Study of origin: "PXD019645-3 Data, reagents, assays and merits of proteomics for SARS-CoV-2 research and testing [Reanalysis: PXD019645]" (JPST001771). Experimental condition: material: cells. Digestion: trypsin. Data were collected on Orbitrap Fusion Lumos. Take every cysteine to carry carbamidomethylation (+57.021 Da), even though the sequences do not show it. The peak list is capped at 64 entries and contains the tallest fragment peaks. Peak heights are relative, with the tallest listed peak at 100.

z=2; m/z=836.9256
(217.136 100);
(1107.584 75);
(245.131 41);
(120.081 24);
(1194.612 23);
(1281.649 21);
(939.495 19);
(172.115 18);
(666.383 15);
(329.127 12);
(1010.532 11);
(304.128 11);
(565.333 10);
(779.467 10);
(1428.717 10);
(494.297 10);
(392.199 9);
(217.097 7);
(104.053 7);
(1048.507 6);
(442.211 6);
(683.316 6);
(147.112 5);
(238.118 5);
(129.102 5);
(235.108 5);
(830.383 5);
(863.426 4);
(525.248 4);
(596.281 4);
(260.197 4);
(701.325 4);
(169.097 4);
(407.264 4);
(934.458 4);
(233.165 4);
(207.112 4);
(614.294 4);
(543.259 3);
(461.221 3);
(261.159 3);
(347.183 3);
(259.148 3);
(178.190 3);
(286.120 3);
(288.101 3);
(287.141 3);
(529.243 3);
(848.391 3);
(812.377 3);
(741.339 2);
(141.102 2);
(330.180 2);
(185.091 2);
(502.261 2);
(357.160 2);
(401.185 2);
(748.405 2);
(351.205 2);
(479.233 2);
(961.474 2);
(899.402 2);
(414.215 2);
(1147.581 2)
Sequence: MIFSSPACLTASFLK 99%
Chemical formula: C76H121N17O21S2
Monoisotopic mass: 1671.8364 Da
Precursor mass error: +0.1 ppm
Bond coverage: 13 of 14
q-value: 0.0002
Observed mass: 1671.837 Da
Order not fixed by the main ion series: M1-I2
Fragment matches:
(217.136 100) <a2>;
(1107.584 75) <y10>;
(245.131 41) <b2>;
(120.081 24) <F immonium>;
(1194.612 23) <y11>;
(1281.649 21) <y12>;
(939.495 19) <y8>;
(172.115 18) <unassigned>;
(666.383 15) <y6>;
(329.127 12) <internal PAC>;
(1010.532 11) <y9>;
(304.128 11) <unassigned>;
(565.333 10) <y5>;
(779.467 10) <y7>;
(1428.717 10) <y13>;
(494.297 10) <y4>;
(392.199 9) <b3>;
(217.097 7) <internal FS-H2O>;
(104.053 7) <M immonium>;
(1048.507 6) <unassigned>;
(442.211 6) <internal PACL>;
(683.316 6) <unassigned>;
(147.112 5) <y1>;
(238.118 5) <unassigned>;
(129.102 5) <y1-H2O>;
(235.108 5) <internal FS>;
(830.383 5) <unassigned>;
(863.426 4) <unassigned>;
(525.248 4) <unassigned>;
(596.281 4) <unassigned>;
(260.197 4) <y2>;
(701.325 4) <unassigned>;
(169.097 4) <internal PA>;
(407.264 4) <y3>;
(934.458 4) <unassigned>;
(233.165 4) <internal IF-CO>;
(207.112 4) <internal FS-CO>;
(614.294 4) <internal PACLTA>;
(543.259 3) <internal PACLT>;
(461.221 3) <b4-H2O>;
(261.159 3) <internal IF>;
(347.183 3) <unassigned>;
(259.148 3) <unassigned>;
(178.190 3) <unassigned>;
(286.120 3) <unassigned>;
(288.101 3) <unassigned>;
(287.141 3) <unassigned>;
(529.243 3) <unassigned>;
(848.391 3) <unassigned>;
(812.377 3) <unassigned>;
(741.339 2) <unassigned>;
(141.102 2) <internal PA-CO>;
(330.180 2) <unassigned>;
(185.091 2) <internal SP>;
(502.261 2) <unassigned>;
(357.160 2) <unassigned>;
(401.185 2) <unassigned>;
(748.405 2) <unassigned>;
(351.205 2) <unassigned>;
(479.233 2) <b4>;
(961.474 2) <unassigned>;
(899.402 2) <unassigned>;
(414.215 2) <unassigned>;
(1147.581 2) <unassigned>